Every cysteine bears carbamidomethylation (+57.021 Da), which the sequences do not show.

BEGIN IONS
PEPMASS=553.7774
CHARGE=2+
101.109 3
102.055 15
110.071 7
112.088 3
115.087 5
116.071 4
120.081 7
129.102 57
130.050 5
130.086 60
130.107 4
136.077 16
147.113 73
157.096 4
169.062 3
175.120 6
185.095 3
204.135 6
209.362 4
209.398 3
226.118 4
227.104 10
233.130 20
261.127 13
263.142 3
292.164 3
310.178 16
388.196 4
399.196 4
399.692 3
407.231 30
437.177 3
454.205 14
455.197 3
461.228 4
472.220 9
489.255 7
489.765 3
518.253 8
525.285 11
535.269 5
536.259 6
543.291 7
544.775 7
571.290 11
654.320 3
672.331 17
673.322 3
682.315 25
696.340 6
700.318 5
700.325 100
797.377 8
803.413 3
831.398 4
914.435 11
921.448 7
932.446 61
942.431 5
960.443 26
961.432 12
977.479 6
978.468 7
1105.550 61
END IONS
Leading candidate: EGERVEPYK [very strong]
PTMs: none
Theoretical neutral mass: 1105.5404 Da
Precursor mass error: -0.1 ppm
Intensity explained: 74%
Backbone bonds with an ion: 6 of 8
Peaks accounted for:
b(6)+	700.325
y(1)+	147.113
a(8)+	932.446
y(1)-NH3+	130.086
y(1)-H2O+	129.102
y(3)+	407.231
b(8)+	960.443
b(6)-H2O+	682.315
int. PY-CO	233.130
a(6)+	672.331
immonium Y	136.077
y(2)+	310.178
a(1)+	102.055
b(4)-H2O+	454.205
int. PY	261.127
b(5)+	571.290
int. EP	227.104
b(4)+	472.220
y(4)-H2O+	518.253
b(7)+	797.377
y(8)++	489.255
precursor-H2O++	544.775
a(5)+	543.291
b(8)-H2O+	942.431
y(1)-H2O+ 13C	130.107
b(7)++	399.196
b(2)-H2O+	169.062
b(4)-NH3+	455.197
immonium R-NH3	112.088
y(2)-H2O+	292.164
immonium K	101.109

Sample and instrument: Sample origin: Rattus norvegicus. Sample details: material: primary hippocampal neurons, immunoprecipitate; time: 10 days in vitro. The peptides come from proteins digested with trypsin. For these measurements the instrument was Q Exactive HF-X. Fragment m/z values are singly charged equivalents where a charge could be assigned, and as recorded otherwise.